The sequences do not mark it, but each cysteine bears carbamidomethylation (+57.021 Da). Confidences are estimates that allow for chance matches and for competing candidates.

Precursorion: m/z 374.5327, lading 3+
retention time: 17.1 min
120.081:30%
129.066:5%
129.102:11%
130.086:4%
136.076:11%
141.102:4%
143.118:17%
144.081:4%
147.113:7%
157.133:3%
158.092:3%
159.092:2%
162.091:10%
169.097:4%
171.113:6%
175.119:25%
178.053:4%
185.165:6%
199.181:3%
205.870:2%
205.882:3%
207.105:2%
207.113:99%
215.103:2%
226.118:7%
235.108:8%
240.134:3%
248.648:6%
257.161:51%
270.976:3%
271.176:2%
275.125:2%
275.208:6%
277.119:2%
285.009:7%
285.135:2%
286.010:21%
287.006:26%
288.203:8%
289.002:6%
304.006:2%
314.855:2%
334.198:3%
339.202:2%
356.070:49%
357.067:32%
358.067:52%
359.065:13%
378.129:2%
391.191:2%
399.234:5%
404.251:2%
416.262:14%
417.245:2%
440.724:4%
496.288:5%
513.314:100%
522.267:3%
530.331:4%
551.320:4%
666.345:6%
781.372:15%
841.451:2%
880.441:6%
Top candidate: AGLVDDFEKK - 0.90
Modified residues: none | Molecular formula: C50H80N12O17 | Monoisotopic mass: 1120.5764 Da | Mass error: -0.2 ppm | Intensity explained: 13% | Bonds covered: 8 of 9 | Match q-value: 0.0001 | Species: Homo sapiens | Residues the ladder does not order: A1-G2
Explained peaks: 147.11 y_1; 275.21 y_2; 404.25 y_3; 551.32 y_4; 666.35 y_5; 781.37 y_6; 391.19 y_6^2; 880.44 y_7; 440.72 y_7^2; 129.07 b_2; 129.10 y_1-H2O; 130.09 y_1-NH3; 120.08 imm(F)

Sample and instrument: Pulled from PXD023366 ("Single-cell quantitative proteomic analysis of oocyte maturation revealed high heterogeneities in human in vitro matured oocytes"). Sample origin: Homo sapiens. Experimental condition: material: oocyte (single cell); time: metaphase II; treatment: in vitro maturation. Proteins were cut into peptides with trypsin. Note that the data were acquired on Q Exactive HF with HCD fragmentation.